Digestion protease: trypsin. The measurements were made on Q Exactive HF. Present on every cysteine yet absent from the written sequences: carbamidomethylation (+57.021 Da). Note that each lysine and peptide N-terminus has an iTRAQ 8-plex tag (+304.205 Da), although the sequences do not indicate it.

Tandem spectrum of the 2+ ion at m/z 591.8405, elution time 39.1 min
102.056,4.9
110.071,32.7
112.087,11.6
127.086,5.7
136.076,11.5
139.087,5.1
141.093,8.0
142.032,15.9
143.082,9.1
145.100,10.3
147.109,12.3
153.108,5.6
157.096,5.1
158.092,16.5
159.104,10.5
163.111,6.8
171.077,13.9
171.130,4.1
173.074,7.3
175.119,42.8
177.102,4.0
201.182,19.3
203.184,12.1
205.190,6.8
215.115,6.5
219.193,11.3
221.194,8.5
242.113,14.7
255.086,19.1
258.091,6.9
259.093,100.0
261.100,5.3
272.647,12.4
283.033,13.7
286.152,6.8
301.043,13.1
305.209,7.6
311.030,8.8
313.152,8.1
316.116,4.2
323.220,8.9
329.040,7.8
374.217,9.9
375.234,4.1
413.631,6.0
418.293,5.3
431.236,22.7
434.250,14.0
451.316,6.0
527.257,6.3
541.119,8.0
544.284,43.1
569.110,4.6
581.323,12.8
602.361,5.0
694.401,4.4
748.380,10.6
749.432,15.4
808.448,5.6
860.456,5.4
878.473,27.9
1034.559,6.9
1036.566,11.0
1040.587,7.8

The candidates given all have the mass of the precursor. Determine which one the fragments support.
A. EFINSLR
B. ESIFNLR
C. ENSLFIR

Answer A: EFINSLR. Match counts for b and y ions: 8 for A, 3 for B and 3 for C.

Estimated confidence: 0.95
Fragment assignments:
  102.056 imm(E)
  112.087 imm(R-NH3)
  158.092 y1-NH3
  175.119 y1
  375.234 y3
  434.250 b1
  581.323 b2
  602.361 y5
  694.401 b3
  749.432 y6
  808.448 b4